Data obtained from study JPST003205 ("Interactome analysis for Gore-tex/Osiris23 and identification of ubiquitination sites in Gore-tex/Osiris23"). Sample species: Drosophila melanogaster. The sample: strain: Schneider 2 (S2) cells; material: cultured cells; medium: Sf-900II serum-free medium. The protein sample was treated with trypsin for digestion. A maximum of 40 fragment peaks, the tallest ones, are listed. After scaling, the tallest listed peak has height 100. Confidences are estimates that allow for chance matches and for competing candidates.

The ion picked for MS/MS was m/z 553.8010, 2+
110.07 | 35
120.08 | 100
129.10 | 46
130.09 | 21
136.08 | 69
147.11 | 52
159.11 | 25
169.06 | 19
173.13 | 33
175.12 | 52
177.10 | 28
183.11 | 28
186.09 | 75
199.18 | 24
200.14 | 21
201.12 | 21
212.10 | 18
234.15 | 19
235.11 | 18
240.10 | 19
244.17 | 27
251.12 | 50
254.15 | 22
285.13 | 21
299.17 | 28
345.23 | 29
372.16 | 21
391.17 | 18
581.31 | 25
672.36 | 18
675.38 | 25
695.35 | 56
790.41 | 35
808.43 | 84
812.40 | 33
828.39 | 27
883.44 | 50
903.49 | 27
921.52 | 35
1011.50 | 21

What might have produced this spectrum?
GQILNFASTR - 99%

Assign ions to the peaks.
175.12 is y1+, 581.31 is y5+, 695.35 is y6+, 808.43 is y7+, 921.52 is y8+, 186.09 is b2+, 299.17 is b3+, 169.06 is b2-NH3+, 120.08 is imm F

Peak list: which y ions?
y1, y5, y6, y7 and y8.